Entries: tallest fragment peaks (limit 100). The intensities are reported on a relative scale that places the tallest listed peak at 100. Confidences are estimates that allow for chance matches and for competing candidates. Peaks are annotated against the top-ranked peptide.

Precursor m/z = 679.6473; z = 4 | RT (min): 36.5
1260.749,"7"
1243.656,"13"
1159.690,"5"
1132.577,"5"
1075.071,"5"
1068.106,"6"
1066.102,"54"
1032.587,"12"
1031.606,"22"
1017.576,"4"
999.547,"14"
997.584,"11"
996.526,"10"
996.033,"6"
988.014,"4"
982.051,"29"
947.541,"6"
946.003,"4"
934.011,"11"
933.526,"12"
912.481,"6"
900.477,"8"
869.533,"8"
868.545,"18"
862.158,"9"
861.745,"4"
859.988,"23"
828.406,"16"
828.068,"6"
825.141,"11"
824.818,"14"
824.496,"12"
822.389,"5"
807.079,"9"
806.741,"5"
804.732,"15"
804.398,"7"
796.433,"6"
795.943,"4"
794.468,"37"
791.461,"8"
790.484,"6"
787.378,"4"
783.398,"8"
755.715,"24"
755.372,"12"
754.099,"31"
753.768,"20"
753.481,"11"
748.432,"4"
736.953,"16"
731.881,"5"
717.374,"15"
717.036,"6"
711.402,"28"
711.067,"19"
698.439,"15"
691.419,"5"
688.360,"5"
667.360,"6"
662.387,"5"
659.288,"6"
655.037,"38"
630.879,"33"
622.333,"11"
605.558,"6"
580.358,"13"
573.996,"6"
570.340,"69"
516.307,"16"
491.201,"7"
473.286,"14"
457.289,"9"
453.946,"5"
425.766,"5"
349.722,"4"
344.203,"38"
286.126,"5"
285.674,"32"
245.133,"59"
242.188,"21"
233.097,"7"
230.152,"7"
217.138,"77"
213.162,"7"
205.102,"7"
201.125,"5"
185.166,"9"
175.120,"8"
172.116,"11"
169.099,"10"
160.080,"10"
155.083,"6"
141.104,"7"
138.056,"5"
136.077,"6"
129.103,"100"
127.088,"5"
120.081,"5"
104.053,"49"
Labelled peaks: 104.053 Imm-M, 120.081 Imm-F, 127.088 internal-PG-CO, 136.077 Imm-Y, 141.104 internal-PA-CO, 155.083 internal-PG, 169.099 internal-PA, 175.120 y1, 185.166 internal-LV-CO, 201.125 internal-VT, 213.162 internal-LV, 217.138 a2, 230.152 internal-TK, 242.188 internal-LK, 245.133 b2, 285.674 y6^2, 344.203 b3, 349.722 y7^2, 425.766 b8^2, 453.946 y13^3, 457.289 b4, 473.286 y5, 491.201 internal-PFMD, 516.307 y10^2, 570.340 y6, 580.358 y11^2, 622.333 b11^2, 630.879 y12^2, 655.037 y18^3, 659.288 internal-PAPFMD, 698.439 y7, 711.067 y20^3, 711.402 y20^3 iso1, 736.953 y14^2, 748.432 b20^3, 753.481 b7, 753.768 y21^3, 754.099 y21^3 iso1, 791.461 y22^3, 794.468 y15^2, 859.988 y16^2, 868.545 y9, 933.526 y17^2, 982.051 y18^2, 1017.576 y19^2, 1031.606 y10, 1066.102 y20^2, 1159.690 y11, 1243.656 b11, 1260.749 y12
Interpretation: MLVLKPAPFMDIVTKYGIKPGAVAR 99%
Mods: none | Explained intensity: 66% | Backbone bonds with an ion: 19 of 24 | From protein: Ferredoxin hydrogenase (DEACI_0833, A0A8S0WWC6) | Position in protein: 352-376 | Organism: Acididesulfobacillus acetoxydans | Measured neutral mass: 2714.560 Da | Residues the ladder does not order: M1-L2, G17-I18, G21-A24

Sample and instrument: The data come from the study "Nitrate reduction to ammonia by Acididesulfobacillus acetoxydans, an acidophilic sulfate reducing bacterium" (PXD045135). Taxonomy: Acididesulfobacillus acetoxydans. Digestion was done with trypsin. Acquired on Orbitrap Exploris 480 with HCD.